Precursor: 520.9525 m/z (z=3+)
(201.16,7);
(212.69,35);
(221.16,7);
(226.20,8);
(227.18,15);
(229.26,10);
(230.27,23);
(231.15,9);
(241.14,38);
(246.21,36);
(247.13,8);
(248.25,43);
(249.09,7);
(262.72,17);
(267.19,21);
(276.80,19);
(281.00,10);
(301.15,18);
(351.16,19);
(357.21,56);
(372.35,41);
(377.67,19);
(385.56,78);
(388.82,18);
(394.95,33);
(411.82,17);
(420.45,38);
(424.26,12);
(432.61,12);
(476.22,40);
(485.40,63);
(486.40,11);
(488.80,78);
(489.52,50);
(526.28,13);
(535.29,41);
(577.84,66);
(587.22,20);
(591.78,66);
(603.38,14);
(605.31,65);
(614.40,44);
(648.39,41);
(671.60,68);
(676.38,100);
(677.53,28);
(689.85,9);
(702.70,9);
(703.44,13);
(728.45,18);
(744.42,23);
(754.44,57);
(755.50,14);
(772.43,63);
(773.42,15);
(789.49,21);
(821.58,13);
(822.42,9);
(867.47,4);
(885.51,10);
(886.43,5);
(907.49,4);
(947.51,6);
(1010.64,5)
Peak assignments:
246.21  y(2)
476.22  y(4)
605.31  y(5)
676.38  y(6)
789.49  y(7)
947.51  y(9)
301.15  b(1)
372.35  b(2)
485.40  b(3)
614.40  b(4)
772.43  b(6)
885.51  b(7)
867.47  b(7)-H2O
486.40  b(3) M+1
677.53  y(6) M+1
773.42  b(6) M+1
886.43  b(7) M+1
Match: [+229.1629]-AALEGTLAETEAR (very high, 99%)
Modifications: a TMT 6/10/11-plex tag on the N-terminus
Elemental formula: C63[13C]4H114N17[15N]O24
Error: -0.1 ppm
Bond coverage: 9 of 12
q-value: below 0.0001
Neutral mass: 1559.836 Da

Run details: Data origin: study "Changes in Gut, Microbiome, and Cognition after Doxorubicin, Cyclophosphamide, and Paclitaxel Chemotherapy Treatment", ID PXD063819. Sample organism: Mus musculus. The enzyme used for digestion was trypsin. Analysis was carried out on Orbitrap Eclipse. Fragments were measured at unit resolution, so match them within 0.5 m/z.